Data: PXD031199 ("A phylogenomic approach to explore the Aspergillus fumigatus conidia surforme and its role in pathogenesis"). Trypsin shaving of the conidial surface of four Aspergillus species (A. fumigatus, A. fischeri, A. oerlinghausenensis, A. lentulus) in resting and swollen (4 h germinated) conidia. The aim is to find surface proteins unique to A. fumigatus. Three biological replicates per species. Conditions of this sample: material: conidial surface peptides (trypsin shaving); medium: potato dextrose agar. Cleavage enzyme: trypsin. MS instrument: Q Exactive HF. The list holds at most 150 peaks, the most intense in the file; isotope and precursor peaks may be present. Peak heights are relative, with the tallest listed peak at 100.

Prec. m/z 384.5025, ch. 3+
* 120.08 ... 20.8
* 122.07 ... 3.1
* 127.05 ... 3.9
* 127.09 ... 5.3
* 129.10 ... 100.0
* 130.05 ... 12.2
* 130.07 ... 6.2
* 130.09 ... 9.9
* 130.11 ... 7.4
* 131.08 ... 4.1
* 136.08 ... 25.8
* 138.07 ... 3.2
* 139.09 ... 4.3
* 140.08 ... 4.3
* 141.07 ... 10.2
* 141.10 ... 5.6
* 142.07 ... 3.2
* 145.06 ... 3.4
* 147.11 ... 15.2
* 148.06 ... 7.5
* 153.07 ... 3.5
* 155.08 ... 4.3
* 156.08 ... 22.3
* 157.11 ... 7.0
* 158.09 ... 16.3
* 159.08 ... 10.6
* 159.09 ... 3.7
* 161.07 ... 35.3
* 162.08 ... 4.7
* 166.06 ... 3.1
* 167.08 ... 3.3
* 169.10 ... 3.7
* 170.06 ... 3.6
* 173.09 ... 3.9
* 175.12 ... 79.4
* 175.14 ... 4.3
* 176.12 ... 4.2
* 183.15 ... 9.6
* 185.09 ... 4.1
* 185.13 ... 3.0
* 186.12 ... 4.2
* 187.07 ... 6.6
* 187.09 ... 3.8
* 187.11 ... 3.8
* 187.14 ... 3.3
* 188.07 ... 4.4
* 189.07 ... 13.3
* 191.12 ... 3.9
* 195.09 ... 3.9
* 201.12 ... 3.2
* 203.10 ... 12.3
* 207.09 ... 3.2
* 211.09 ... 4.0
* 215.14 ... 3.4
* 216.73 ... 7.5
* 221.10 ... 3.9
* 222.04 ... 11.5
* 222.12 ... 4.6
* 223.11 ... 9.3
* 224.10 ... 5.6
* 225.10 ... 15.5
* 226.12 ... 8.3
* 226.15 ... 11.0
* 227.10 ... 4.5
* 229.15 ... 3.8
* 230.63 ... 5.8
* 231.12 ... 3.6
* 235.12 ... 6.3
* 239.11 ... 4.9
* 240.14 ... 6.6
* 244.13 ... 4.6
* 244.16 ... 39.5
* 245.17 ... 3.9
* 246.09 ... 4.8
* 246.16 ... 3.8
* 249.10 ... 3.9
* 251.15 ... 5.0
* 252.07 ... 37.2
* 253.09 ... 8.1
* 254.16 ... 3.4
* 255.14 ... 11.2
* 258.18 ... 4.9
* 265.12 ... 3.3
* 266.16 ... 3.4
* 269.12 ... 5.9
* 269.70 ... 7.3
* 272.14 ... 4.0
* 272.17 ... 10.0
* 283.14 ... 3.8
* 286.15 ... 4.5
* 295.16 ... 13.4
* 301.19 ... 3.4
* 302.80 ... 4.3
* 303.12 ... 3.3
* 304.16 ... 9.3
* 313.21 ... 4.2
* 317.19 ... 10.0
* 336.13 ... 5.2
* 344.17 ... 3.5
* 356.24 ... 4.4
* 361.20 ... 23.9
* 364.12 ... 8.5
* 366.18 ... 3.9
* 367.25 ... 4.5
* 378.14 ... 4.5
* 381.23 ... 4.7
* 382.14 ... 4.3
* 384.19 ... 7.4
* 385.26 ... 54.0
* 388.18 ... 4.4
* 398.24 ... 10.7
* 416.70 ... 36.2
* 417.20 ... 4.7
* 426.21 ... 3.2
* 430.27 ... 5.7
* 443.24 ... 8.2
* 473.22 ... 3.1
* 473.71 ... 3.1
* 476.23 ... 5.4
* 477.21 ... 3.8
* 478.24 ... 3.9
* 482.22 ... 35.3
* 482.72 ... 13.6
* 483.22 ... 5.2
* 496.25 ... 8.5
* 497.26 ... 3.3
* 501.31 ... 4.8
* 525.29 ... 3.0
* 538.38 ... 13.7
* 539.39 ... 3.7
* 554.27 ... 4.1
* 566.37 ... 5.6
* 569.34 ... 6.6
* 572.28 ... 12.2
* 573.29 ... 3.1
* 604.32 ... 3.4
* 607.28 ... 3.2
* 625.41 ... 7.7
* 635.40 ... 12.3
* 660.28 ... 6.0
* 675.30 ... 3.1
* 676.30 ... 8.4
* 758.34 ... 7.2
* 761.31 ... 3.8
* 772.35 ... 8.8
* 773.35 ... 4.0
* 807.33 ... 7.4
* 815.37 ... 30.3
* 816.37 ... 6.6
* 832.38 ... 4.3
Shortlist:
- GMMGGEERER 0.99
Mods: none; Precursor mass error: -0.2 ppm; Neutral mass: 1150.486 Da
Peak identities:
  157.11 y1-H2O
  158.09 y1-NH3
  161.07 a2
  162.08 a2 isotope
  175.12 y1
  176.12 y1 isotope
  189.07 b2
  222.12 y3-NH3^2+
  230.63 y3^2+
  246.09 internal-MGG
  286.15 y2-H2O
  295.16 y4^2+
  304.16 y2
  388.18 y6^2+
  416.70 y7^2+
  417.20 y7^2+ isotope
  443.24 y3-NH3
  473.71 y8-NH3^2+
  482.22 y8^2+
  482.72 y8^2+ isotope
  483.22 y8^2+ 2nd isotope
  572.28 y4-NH3
  758.34 y6-NH3
  815.37 y7-NH3
  816.37 y7-NH3 isotope
  832.38 y7